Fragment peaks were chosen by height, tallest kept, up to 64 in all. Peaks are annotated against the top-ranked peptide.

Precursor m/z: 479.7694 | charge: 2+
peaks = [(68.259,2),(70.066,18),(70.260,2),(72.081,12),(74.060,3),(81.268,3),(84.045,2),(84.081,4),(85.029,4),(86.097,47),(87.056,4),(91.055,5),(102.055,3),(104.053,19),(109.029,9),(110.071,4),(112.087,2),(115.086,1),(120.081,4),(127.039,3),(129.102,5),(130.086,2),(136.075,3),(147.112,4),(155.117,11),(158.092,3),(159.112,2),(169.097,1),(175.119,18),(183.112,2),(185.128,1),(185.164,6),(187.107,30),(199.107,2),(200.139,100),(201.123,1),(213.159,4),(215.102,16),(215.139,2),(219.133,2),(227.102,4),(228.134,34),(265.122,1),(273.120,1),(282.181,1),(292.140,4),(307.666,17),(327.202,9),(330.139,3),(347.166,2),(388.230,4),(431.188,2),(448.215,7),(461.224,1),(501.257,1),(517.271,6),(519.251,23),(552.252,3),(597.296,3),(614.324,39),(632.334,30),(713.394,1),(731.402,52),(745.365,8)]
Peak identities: 175.12 -> y(1) +R | 347.17 -> y(3) +GD | 448.22 -> y(4) +T | 519.25 -> y(5) +A | 632.33 -> y(6) +I | 731.40 -> y(7) +V | 228.13 -> b(2) +[Carbamidomethyl]-GI | 327.20 -> b(3) +V | 158.09 -> y(1)-NH3 | 273.12 -> y(2)-NH3 | 330.14 -> y(3)-NH3 | 431.19 -> y(4)-NH3 | 614.32 -> y(6)-H2O | 307.67 -> y(6)-H2O^2 | 713.39 -> y(7)-H2O | 87.06 -> a(1) | 200.14 -> a(2) | 185.13 -> IA internal | 185.16 -> IV-CO internal | 213.16 -> IV internal | 72.08 -> imm. V | 74.06 -> imm. T | 86.10 -> imm. L/I | 112.09 -> imm. R-NH3
Proposed sequence: [Carbamidomethyl]-GIVIATGDR (confidence 70%)
Neutral mass: 957.524 Da

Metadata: The sample material stems from Mus musculus. The sample: genotype: wild type. The peptides result from digestion with trypsin. Precursors were fragmented using HCD; instrument: Q Exactive Plus.